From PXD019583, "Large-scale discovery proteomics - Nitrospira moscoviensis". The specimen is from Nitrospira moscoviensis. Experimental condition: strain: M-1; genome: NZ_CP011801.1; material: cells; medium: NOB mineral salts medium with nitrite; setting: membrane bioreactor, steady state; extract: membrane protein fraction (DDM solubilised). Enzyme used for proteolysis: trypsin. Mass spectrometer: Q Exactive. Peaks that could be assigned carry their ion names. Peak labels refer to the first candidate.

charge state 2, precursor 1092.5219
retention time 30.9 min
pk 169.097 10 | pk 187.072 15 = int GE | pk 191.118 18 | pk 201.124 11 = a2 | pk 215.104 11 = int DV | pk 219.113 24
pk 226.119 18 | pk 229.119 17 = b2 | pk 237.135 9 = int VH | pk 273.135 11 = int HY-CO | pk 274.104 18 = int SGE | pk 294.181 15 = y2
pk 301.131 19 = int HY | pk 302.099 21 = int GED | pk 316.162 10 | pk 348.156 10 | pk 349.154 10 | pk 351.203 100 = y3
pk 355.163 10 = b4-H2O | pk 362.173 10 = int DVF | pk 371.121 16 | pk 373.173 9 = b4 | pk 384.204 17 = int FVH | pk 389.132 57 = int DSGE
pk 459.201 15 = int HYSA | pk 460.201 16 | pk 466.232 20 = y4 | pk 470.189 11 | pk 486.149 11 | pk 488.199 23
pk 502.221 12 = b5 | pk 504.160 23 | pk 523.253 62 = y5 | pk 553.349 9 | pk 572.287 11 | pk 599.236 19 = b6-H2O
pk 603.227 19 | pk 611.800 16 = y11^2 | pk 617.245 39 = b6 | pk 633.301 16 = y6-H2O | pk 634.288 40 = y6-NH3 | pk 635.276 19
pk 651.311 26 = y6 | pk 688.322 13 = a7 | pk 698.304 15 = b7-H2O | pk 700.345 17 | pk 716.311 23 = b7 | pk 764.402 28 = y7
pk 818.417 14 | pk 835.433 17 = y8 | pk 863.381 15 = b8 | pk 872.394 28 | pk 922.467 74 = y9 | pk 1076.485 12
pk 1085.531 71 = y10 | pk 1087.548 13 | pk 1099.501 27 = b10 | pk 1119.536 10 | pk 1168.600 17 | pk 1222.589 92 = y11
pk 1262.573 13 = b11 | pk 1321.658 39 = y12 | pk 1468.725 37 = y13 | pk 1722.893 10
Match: LDSGEDVFVHYSALQGDGFK - 99%
Formula: C98H142N24O33 | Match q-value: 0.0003